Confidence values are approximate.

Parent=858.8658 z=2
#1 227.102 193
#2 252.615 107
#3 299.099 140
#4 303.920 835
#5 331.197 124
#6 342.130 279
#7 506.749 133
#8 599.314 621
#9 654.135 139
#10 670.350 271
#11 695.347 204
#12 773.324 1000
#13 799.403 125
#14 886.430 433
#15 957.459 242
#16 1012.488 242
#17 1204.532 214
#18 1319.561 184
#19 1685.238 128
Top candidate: GNPEDSC[Carbamidomethyl]ASEAPGNSPK
Confidence: 90%
Elemental formula: C67H105N21O30S | Theoretical neutral mass: 1715.7057 Da | Mass error: +6.6 ppm | Share of listed intensity explained: 66% | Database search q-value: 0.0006 | Observed mass: 1715.717 Da | Residues whose order the peaks leave open: G1-N2, P3-E4, S6-C7, P12-N14, S15-K17
Labelled peaks: 773.324 is y(15)++, 599.314 is y(6), 886.430 is y(9), 342.130 is int(PED), 670.350 is y(7), 957.459 is y(10), 1204.532 is y(12), 227.102 is int(PE), 1319.561 is y(13), 799.403 is y(8), 331.197 is y(3)

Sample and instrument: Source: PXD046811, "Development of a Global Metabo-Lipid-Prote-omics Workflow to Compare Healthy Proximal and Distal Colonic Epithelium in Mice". Organism of origin: Mus musculus. Recorded for this sample: genotype: wild type; health: healthy. Proteins were cut into peptides with trypsin. Instrument: Q Exactive HF-X (fragmentation by HCD).